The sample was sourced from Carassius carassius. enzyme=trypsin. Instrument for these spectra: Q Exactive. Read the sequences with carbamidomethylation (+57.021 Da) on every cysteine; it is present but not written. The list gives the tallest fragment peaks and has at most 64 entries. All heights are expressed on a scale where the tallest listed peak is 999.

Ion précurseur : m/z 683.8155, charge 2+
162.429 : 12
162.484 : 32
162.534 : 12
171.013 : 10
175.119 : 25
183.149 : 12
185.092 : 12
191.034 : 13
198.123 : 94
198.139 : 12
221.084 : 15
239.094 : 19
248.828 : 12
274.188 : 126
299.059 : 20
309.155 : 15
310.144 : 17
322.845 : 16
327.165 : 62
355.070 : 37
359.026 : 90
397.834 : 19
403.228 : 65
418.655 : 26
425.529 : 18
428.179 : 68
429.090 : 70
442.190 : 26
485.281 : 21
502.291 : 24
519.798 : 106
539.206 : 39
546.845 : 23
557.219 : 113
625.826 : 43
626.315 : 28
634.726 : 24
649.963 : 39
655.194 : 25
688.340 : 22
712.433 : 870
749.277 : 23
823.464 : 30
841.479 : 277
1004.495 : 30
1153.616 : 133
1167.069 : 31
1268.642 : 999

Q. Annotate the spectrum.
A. 175.12 = y1 +R; 274.19 = y2 +V; 403.23 = y3 +E; 502.29 = y4 +V; 712.43 = y6 +PI; 841.48 = y7 +E; 485.28 = y8++ +K; 626.32 = y10++ +DS(ph); 655.19 = b5; 823.46 = y7-H2O; 519.80 = y9-H3PO4++; 1153.62 = y10-H3PO4; 428.18 = b4-H3PO4; 557.22 = b5-H3PO4

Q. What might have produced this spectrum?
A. DDS(ph)KEPIVEVR (confidence 99%)

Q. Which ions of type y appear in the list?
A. y1, y2, y3, y4, y6, y7, y8 and y10.

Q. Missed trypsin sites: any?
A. 1 in total, after K4.